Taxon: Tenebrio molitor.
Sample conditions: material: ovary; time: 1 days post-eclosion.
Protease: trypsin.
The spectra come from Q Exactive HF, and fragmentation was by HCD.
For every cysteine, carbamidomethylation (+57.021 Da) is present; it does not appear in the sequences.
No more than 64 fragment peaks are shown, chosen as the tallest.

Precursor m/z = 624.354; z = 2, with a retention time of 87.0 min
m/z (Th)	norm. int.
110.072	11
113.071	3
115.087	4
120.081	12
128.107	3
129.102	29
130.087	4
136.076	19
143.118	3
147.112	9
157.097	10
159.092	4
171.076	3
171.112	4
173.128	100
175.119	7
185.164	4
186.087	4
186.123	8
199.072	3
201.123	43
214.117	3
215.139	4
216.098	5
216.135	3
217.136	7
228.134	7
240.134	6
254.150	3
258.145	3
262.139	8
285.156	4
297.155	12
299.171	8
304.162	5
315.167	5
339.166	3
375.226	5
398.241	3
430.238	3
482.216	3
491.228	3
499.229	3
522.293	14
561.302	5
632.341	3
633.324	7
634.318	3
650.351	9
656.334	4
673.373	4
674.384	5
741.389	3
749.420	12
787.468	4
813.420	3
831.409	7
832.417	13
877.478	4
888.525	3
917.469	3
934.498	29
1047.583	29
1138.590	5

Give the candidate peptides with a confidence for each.
TVLGQVQFLDK - firm, 99%

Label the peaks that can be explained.
imm F = 120.081, y1-H2O = 129.102, y1-NH3 = 130.087, int. LG-CO = 143.118, y1 = 147.112, int. LG = 171.112, a2 = 173.128, int. GQ = 186.087, b2 = 201.123, int. QV = 228.134, y2 = 262.139, int. GQV = 285.156, int. LGQ = 299.171, y3 = 375.226, int. VLGQ = 398.241, y7-H2O++ = 430.238, y4 = 522.293, y5-H2O = 632.341, y5-NH3 = 633.324, y5 = 650.351, y6 = 749.420, y7 = 877.478, y8-NH3 = 917.469, y8 = 934.498, y9 = 1047.583

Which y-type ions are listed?
y1, y2, y3, y4, y5, y6, y7, y8 and y9.